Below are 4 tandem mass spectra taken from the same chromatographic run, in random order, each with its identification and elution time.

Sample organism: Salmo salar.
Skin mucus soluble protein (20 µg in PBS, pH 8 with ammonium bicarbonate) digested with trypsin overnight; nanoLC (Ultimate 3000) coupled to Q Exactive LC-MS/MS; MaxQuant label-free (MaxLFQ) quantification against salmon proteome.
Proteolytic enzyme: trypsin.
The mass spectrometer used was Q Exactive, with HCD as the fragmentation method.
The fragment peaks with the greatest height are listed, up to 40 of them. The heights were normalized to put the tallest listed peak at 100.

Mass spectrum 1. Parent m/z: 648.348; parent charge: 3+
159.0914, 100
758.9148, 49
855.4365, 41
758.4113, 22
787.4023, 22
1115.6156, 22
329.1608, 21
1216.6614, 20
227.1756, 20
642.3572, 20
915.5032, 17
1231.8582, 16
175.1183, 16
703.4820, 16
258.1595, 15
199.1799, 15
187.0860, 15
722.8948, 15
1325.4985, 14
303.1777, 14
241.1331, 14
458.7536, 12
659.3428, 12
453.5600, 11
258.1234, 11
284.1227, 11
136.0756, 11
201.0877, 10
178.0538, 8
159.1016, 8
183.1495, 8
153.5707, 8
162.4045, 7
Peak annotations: 175.1183 y1 +R, 303.1777 y2 +Q, 659.3428 y5 +QVE, 787.4023 y6 +Q, 915.5032 y7 +K, 1115.6156 y9 +SL, 1216.6614 y10 +T, 722.8948 y12^2+ +EV, 758.4113 y13^2+ +A, 329.1608 b3 +AAW, 642.3572 prec-H2O^3+, 201.0877 internal AE, 258.1234 internal AW, 159.0914 imm W
Peptide matches: {"AAWVAEVTSLKQQVEQR": 0.99}
tR = 40.5 min

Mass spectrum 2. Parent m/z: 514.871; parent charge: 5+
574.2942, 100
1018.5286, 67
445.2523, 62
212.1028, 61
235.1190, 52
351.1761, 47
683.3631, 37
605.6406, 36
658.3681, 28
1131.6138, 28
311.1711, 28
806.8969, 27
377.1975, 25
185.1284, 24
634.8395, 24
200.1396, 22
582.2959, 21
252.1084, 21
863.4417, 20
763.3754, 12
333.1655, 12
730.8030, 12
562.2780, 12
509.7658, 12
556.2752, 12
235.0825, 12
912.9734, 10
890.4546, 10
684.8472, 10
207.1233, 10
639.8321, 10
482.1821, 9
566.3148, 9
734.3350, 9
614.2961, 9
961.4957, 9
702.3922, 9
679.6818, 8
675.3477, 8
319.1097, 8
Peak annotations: 445.2523 y4, 574.2942 y5 +E, 702.3922 y6 +K, 961.4957 y9 +AST, 1018.5286 y10 +G, 509.7658 y10^2+, 1131.6138 y11 +L, 566.3148 y11^2+, 634.8395 y12^2+ +H, 683.3631 y13^2+ +P, 763.3754 y14^2+ +C(+57.02), 806.8969 y15^2+ +S, 863.4417 y16^2+ +I, 912.9734 y17^2+ +V, 185.1284 b2 +AL, 556.2752 y5-H2O, 207.1233 internal HP-CO, 212.1028 internal PN, 235.1190 internal HP, 252.1084 internal NH, 311.1711 internal PNV, 351.1761 internal VNH, 482.1821 internal SC(+57.02)PH
Peptide matches: {"ALVNHPNVISC(+57.02)PHLGASTKEAQAR": 0.99}
tR = 21.5 min

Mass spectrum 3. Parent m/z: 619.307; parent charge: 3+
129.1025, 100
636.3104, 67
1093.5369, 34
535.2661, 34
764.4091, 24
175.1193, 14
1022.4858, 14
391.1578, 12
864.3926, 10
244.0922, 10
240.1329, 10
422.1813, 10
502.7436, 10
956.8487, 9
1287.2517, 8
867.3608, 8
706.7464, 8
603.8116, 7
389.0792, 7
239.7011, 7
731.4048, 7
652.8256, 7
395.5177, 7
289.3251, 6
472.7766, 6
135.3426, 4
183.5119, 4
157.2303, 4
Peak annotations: 175.1193 y1 +R, 422.1813 y3 +SC(+57.02), 535.2661 y4 +I, 636.3104 y5 +T, 764.4091 y6 +K, 1022.4858 y8 +EE, 1093.5369 y9 +A, 603.8116 y10^2+ +L, 502.7436 y8-H2O^2+, 244.0922 internal DQ
Peptide matches: {"KFDQMLAEEKTISC(+57.02)R": 0.99}
tR = 26.5 min

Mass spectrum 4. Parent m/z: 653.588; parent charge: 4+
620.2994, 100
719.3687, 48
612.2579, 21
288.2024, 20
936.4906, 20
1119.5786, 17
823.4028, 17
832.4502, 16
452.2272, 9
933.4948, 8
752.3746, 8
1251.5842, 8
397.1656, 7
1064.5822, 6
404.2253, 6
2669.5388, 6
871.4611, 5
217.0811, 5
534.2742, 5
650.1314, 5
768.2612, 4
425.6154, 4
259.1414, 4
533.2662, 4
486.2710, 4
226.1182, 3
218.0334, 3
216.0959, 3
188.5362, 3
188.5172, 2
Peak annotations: 404.2253 y3 +QTR, 533.2662 y4 +E, 620.2994 y5 +S, 719.3687 y6 +V, 832.4502 y7 +L, 933.4948 y8 +T, 1119.5786 y9 +W, 216.0959 b2 +NT, 452.2272 b4 +VH, 612.2579 b5 +C(+57.02), 1251.5842 b11, 259.1414 y2-NH3, 397.1656 b7-NH3^2+, 217.0811 internal SE
Peptide matches: {"NTVHC(+57.02)PTVNLDKLWTLVSEQTR": 0.99}
tR = 49.6 min